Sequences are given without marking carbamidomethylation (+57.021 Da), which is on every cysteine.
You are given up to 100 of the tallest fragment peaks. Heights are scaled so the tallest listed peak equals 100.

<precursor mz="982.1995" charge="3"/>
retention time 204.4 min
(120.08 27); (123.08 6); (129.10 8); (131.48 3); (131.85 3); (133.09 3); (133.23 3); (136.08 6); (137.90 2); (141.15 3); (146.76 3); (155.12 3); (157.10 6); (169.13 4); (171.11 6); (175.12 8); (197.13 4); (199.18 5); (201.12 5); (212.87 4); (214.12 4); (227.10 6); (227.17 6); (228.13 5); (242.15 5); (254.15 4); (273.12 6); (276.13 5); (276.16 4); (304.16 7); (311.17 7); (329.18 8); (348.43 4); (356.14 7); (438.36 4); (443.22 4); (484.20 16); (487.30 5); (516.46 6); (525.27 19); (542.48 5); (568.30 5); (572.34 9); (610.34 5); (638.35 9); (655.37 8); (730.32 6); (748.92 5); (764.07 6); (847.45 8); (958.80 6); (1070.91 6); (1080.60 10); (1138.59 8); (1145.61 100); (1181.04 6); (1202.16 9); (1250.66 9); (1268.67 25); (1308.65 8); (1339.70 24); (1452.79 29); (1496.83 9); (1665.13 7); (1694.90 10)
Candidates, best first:
1. LGVSANLPEEQLGALLAGMHTLLQ(deam)QALR: probable, 85%
2. anything else: outside chance, 15%
PTMs: deamidation on Q24; Theoretical neutral mass: 2943.5852 Da; Bonds covered: 12 of 27; Protein: COMM domain-containing protein 5 (COMMD5, Q9GZQ3); Organism: Homo sapiens; Order not fixed by the main ion series: L1-G2, V3-N6, P8-Q11, A14-L15, G18-M19, H20-Q24, Q25-L27
Marked peaks: y21 2+ = 1145.61 | y13 = 1452.79 | y11 = 1268.67 | y12 = 1339.70 | b6-NH3 = 525.27 | int PEEQ = 484.20 | y9 = 1080.60 | y22 2+ = 1202.16 | b7-NH3 = 638.35 | y11-H2O = 1250.66 | int GV-CO = 129.10 | y1 = 175.12 | b11 = 1138.59 | y16 2+ = 847.45 | b13 = 1308.65 | b7 = 655.37 | int PEE = 356.14 | int LL = 227.17 | int SAN = 273.12 | int GV = 157.10 | int PE = 227.10 | b2 = 171.11 | int NL = 228.13 | y4 = 487.30 | int QL = 242.15 | int LL-CO = 199.18

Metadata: The sample is from Homo sapiens. Sample details: run type: fraction series; strain: HEK293; material: cells; dose: 1 mg peptide; fraction: 03. Peptides were generated by digestion with trypsin. Fragmentation by HCD.